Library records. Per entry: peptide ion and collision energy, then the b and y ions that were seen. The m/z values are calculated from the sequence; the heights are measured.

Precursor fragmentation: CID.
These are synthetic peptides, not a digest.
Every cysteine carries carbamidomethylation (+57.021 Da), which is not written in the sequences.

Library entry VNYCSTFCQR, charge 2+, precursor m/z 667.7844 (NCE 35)
561.229:100[y8^2] 798.356:76[y6] 958.387:64[y7] 1121.450:53[y8] 463.208:51[y3]
610.277:43[y4] 711.324:28[y5] 618.250:25[y9^2] 377.182:24[b3] 537.213:20[b4]
214.119:12[b2] 872.361:9[b7] 303.178:8[y2] 624.245:8[b5] 1160.450:6[b9]
725.292:5[b6] 1032.391:4[b8] 479.697:3[y7^2]

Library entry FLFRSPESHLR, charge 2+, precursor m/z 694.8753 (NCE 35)
877.457:100[b7] 512.294:98[y4] 825.421:74[y7] 738.389:58[y6] 1214.632:53[b10]
564.329:49[b4] 964.489:36[b8] 607.819:35[b10^2] 551.277:34[b9^2] 651.361:32[b5]
1101.548:22[b9] 641.337:21[y5] 621.341:11[y10^2] 288.203:10[y2] 425.262:9[y3]
482.748:9[b8^2] 261.160:8[b2] 1241.675:8[y10] 491.265:7[y8^2] 408.228:4[b3]
413.214:4[y7^2] 748.414:4[b6] 981.522:4[y8] 374.711:3[b6^2] 369.698:2[y6^2]
439.232:2[b7^2] 1128.591:2[y9]

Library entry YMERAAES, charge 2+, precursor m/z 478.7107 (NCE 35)
426.189:100[b7^2] 662.310:58[y6] 722.329:33[b6] 267.138:29[y5^2] 851.372:28[b7]
295.111:19[b2] 235.092:7[y2] 533.268:7[y5] 651.292:7[b5] 361.668:6[b6^2]
580.255:6[b4] 793.351:6[y7] 424.154:4[b3] 377.167:3[y4] 306.130:2[y3]

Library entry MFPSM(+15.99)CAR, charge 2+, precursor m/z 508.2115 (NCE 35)
369.157:100[y6^2] 737.307:47[y6] 279.116:12[b2] 442.691:4[y7^2] 640.254:2[y5]

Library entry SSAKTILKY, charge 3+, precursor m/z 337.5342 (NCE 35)
418.766:100[y7^2] 423.260:43[y3] 462.282:35[y8^2] 175.071:25[b2] 310.176:12[y2]
182.081:8[y1] 319.200:8[y5^2] 212.134:5[y3^2] 268.676:5[y4^2] 294.671:5[b6^2]
475.251:5[b5] 415.261:2[b8^2] 536.344:2[y4] 588.335:2[b6]